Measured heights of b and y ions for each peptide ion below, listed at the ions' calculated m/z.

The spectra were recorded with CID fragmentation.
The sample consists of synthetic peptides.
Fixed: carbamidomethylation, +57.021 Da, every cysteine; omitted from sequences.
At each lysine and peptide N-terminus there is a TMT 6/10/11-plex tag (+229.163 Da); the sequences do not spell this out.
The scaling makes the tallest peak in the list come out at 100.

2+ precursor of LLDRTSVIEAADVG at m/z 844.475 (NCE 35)
343.254	1	b_1
456.338	2	b_2
507.811	1	b_7^2+
564.353	2	b_8^2+
571.365	8	b_3
628.874	10	b_9^2+
664.393	12	b_10^2+
673.352	1	y_13^2+
699.911	12	b_11^2+
727.466	3	b_4
757.425	100	b_12^2+
806.959	33	b_13^2+
1014.615	2	b_7
1117.585	4	y_11
1127.699	3	b_8
1256.741	2	b_9
1327.778	1	b_10
1345.696	1	y_13
1513.842	1	b_12

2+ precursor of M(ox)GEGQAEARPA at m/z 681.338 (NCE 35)
343.209	4	y_3
377.206	6	b_1
414.246	100	y_4
434.227	1	b_2
493.239	1	y_10^2+
543.289	5	y_5
563.270	17	b_3
588.287	64	b_9^2+
614.326	24	y_6
620.291	5	b_4
636.814	4	b_10^2+
742.384	2	y_7
748.350	7	b_5
799.406	36	y_8
819.387	7	b_6
928.448	4	y_9
948.429	61	b_7
985.470	25	y_10
1019.467	5	b_8

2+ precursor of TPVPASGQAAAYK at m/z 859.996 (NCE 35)
331.218	21	b_1
376.276	13	y_1
440.758	3	y_6^2+
512.785	2	y_8^2+
527.339	34	b_3
539.339	20	y_2
596.830	30	y_10^2+
610.376	16	y_3
681.413	14	y_4
694.890	7	y_12^2+
695.429	8	b_5
752.450	15	y_5
782.461	8	b_6
839.482	4	b_7
880.509	4	y_6
937.530	14	y_7
967.541	7	b_8
1024.562	16	y_8
1038.578	7	b_9
1095.600	5	y_9
1109.615	9	b_10
1180.652	12	b_11
1192.652	100	y_10
1291.721	3	y_11
1343.716	7	b_12
1388.774	70	y_12

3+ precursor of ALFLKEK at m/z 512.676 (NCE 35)
188.642	7	y_1^2+
301.207	29	b_1
376.276	37	y_1
414.291	28	b_2
431.792	27	y_3^2+
488.334	40	y_4^2+
505.318	18	y_2
516.354	5	b_5^2+
561.360	73	b_3
580.876	56	b_6^2+
618.410	100	y_6^2+
674.444	17	b_4
862.576	6	y_3
975.660	4	y_4

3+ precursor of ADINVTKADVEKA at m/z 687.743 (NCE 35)
301.207	7	b_1
416.234	71	b_2
447.313	34	y_2
529.318	12	b_3
576.355	17	y_3
600.871	29	b_7^2+
609.877	16	y_7^2+
636.390	33	b_8^2+
643.361	26	b_4
660.400	20	y_8^2+
675.424	79	y_4
693.903	59	b_9^2+
709.935	14	y_9^2+
742.430	18	b_5
743.438	27	b_10^2+
766.956	26	y_10^2+
790.451	20	y_5
807.959	44	b_11^2+
823.498	100	y_11^2+
843.477	7	b_6
861.488	23	y_6
881.012	32	y_12^2+
1200.735	5	b_7
1218.746	9	y_7
1319.793	2	y_8
1386.799	1	b_9
1485.868	1	b_10

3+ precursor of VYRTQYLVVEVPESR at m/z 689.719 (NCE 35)
244.627	1	y_4^2+
262.151	34	y_2
329.239	2	b_1
375.229	3	b_4^2+
439.258	3	b_5^2+
488.246	11	y_4
492.302	2	b_2
514.293	1	y_9^2+
520.790	5	b_6^2+
577.332	21	b_7^2+
587.315	28	y_5
626.866	24	b_8^2+
648.403	2	b_3
676.400	24	b_9^2+
716.357	13	y_6
740.922	100	b_10^2+
749.451	2	b_4
788.428	1	y_13^2+
790.456	31	b_11^2+
815.426	14	y_7
838.982	3	b_12^2+
869.960	5	y_14^2+
877.509	1	b_5
903.504	67	b_13^2+
914.494	10	y_8
947.020	8	b_14^2+
1027.578	4	y_9
1040.573	1	b_6
1153.657	3	b_7
1190.642	2	y_10
1252.725	4	b_8
1351.794	3	b_9
1480.836	2	b_10
1579.905	3	b_11

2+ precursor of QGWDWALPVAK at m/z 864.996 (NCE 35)
358.229	8	b_1
376.276	17	y_1
414.281	1	y_6^2+
415.250	5	b_2
447.313	22	y_2
546.381	2	y_3
601.330	9	b_3
643.434	100	y_4
716.357	88	b_4
756.518	21	y_5
827.555	19	y_6
902.436	13	b_5
973.473	35	b_6
1013.635	60	y_7
1086.557	71	b_7
1128.661	13	y_8
1183.610	2	b_8
1282.678	9	b_9
1314.741	3	y_9
1353.715	9	b_10
1371.762	11	y_10

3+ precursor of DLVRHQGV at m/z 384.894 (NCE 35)
118.086	5	y_1
175.108	7	y_2
303.166	10	y_3
345.197	28	b_1
348.201	2	y_6^2+
357.229	20	b_4^2+
404.743	27	y_7^2+
425.758	100	b_5^2+
440.225	2	y_4
458.281	6	b_2
489.788	39	b_6^2+
518.298	70	b_7^2+
557.350	1	b_3
596.326	4	y_5
713.451	5	b_4

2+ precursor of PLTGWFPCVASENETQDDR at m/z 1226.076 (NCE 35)
405.173	1	y_3
440.307	13	b_2
533.231	1	y_4
541.355	14	b_3
598.376	18	b_4
634.279	10	y_5
712.291	1	y_12^2+
760.818	1	y_13^2+
763.322	4	y_6
784.456	54	b_5
877.365	19	y_7
931.524	80	b_6
1006.407	8	y_8
1028.577	3	b_7
1062.968	2	y_18^2+
1093.439	18	y_9
1164.476	19	y_10
1188.607	10	b_8
1263.545	6	y_11
1287.676	17	b_9
1358.713	17	b_10
1423.575	5	y_12
1445.745	4	b_11
1520.628	100	y_13
1574.787	10	b_12
1667.697	32	y_14
1688.830	4	b_13
1817.873	8	b_14
1853.776	7	y_15
1910.797	14	y_16
1918.921	3	b_15

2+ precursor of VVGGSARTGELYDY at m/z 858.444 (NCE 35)
329.239	7	b_1
428.307	7	b_2
428.764	1	b_7^2+
485.328	2	b_3
507.798	1	b_9^2+
542.350	1	b_4
572.320	11	b_10^2+
629.382	8	b_5
700.419	3	b_6
702.298	6	y_5
710.393	18	b_12^2+
759.320	10	y_6
767.907	100	b_13^2+
1014.589	3	b_9
1016.468	2	y_8
1087.505	1	y_9
1143.632	2	b_10
1231.559	3	y_11
1256.716	2	b_11
1288.580	11	y_12
1387.649	14	y_13

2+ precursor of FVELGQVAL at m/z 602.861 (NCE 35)
203.139	11	y_2
302.207	11	y_3
476.307	11	b_2
487.287	33	y_5
718.434	22	b_4
903.514	100	b_6
1002.582	67	b_7

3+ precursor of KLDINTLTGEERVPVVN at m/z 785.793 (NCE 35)
232.129	2	y_2
294.218	2	b_1^2+
350.760	3	b_2^2+
408.273	100	b_3^2+
428.250	10	y_4
464.815	8	b_4^2+
521.837	29	b_5^2+
550.291	19	y_10^2+
572.361	44	b_6^2+
587.428	3	b_1
606.833	10	y_11^2+
628.903	45	b_7^2+
657.357	11	y_12^2+
679.426	23	b_8^2+
683.420	6	y_6
700.512	5	b_2
707.937	6	b_9^2+
770.920	2	y_14^2+
772.458	11	b_10^2+
812.462	13	y_7
815.539	8	b_3
828.434	2	y_15^2+
836.980	15	b_11^2+
884.976	2	y_16^2+
915.030	27	b_12^2+
928.623	3	b_4
941.505	5	y_8
964.565	68	b_13^2+
998.527	21	y_9
1042.666	3	b_5
1062.625	64	b_15^2+
1099.574	40	y_10
1112.159	37	b_16^2+
1143.714	2	b_6
1212.658	6	y_11
1256.798	2	b_7
1313.706	3	y_12
1427.749	2	y_13
1540.833	8	y_14

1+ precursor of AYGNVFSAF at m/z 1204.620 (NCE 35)
464.271	11	b_2
521.292	6	b_3
635.335	46	b_4
734.403	63	b_5
741.357	9	y_7
881.472	74	b_6
904.420	6	y_8
968.504	97	b_7
1039.541	100	b_8

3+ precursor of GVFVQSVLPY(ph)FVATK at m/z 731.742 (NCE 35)
376.276	10	y_1
477.323	8	y_2
533.328	2	b_3
548.361	9	y_3
567.794	100	y_7^2+
624.336	25	y_8^2+
632.397	4	b_4
647.429	4	y_4
673.870	3	y_9^2+
717.386	30	y_10^2+
760.456	3	b_5
794.497	1	y_5
847.488	2	b_6
946.556	17	b_7
1059.640	43	b_8
1134.580	19	y_7
1247.664	2	y_8